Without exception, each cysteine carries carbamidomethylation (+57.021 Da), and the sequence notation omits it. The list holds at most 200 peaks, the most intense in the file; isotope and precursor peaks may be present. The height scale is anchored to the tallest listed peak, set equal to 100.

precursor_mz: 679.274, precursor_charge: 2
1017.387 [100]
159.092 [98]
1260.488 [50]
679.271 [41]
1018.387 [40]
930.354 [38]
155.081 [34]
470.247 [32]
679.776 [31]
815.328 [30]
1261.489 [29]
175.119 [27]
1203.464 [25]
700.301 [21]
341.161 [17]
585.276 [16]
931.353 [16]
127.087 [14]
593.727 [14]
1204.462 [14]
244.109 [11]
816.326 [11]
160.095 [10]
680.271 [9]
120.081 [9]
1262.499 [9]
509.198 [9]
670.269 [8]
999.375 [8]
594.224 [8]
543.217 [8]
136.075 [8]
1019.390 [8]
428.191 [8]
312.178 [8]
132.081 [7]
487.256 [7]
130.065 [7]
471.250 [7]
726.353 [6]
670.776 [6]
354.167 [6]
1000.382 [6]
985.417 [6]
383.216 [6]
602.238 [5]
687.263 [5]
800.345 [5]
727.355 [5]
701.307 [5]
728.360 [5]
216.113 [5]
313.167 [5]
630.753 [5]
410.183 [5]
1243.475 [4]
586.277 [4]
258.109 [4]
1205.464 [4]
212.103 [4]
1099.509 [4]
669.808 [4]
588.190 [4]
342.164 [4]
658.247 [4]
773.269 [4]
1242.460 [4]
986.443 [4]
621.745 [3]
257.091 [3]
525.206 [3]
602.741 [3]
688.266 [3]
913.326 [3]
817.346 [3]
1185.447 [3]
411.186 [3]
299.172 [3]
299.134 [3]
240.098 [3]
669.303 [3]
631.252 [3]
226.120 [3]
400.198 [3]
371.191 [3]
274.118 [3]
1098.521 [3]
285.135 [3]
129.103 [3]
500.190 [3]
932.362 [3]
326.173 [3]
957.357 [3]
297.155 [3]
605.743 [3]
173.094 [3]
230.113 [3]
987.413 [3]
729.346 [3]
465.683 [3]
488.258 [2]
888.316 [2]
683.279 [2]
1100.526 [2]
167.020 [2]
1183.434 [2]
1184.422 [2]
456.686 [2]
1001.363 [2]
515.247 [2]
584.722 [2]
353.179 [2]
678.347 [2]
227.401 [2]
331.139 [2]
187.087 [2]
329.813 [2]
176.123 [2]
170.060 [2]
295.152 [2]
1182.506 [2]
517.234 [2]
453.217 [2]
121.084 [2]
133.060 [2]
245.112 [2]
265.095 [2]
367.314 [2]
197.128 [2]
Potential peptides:
* PGWSDDDDSAHR (confidence 99%)
Elemental formula: C55H76N18O23 | Calculated mass: 1356.5331 Da | Bonds covered: 11 of 11 | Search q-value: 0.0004 | Protein's organism: Escherichia coli | Neutral mass: 1356.533 Da | Cleavage: one end was not made by the enzyme | Residues the ladder does not order: none
Peak identities:
mz,ion
1017.387,y(9)
159.092,immonium W
1260.488,y(11)
679.271,prec 2+
1018.387,y(9) isotope
930.354,y(8)
155.081,b(2)
470.247,y(4)
679.776,prec 2+ isotope
815.328,y(7)
1261.489,y(11) isotope
175.119,y(1)
1203.464,y(10)
700.301,y(6)
341.161,b(3)
585.276,y(5)
931.353,y(8) isotope
127.087,a(2)
593.727,y(10)-NH3 2+
1204.462,y(10) isotope
244.109,int. GW
816.326,y(7) isotope
160.095,immonium W isotope
680.271,prec 2+ 2nd isotope
1262.499,y(11) 2nd isotope
509.198,y(9) 2+
670.269,prec-H2O 2+
999.375,y(9)-H2O
594.224,y(10)-NH3 2+ isotope
543.217,b(5)
1019.390,y(9) 2nd isotope
428.191,b(4)
312.178,y(2)
471.250,y(4) isotope
670.776,prec-H2O 2+ isotope
1000.382,y(9)-H2O isotope
383.216,y(3)
602.238,y(10) 2+
701.307,y(6) isotope
216.113,int. GW-CO
313.167,a(3)
630.753,y(11) 2+
410.183,b(4)-H2O
586.277,y(5) isotope
1205.464,y(10) 2nd isotope
342.164,b(3) isotope
658.247,b(6)
773.269,b(7)
621.745,y(11)-H2O 2+
525.206,b(5)-H2O
602.741,y(10) 2+ isotope
913.326,y(8)-NH3
1185.447,y(10)-H2O
631.252,y(11) 2+ isotope
400.198,a(4)
274.118,int. WS
500.190,y(9)-H2O 2+
932.362,y(8) 2nd isotope
465.683,y(8) 2+
683.279,y(6)-NH3
1183.434,b(11)
331.139,int. GWS
176.123,y(1) isotope
295.152,y(2)-NH3
453.217,y(4)-NH3
245.112,int. GW isotope

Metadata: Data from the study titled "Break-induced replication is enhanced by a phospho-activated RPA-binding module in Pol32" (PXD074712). Species in the dataset: Escherichia coli and Saccharomyces cerevisiae. The sample: material: recombinant Trx-Pol32 RBM (aa 248-264) fusion protein expressed in E. coli; treatment: in vitro kinase reaction with TAP-tagged Cka2. Digest: trypsin. MS/MS on Orbitrap Exploris 480, fragmentation by HCD.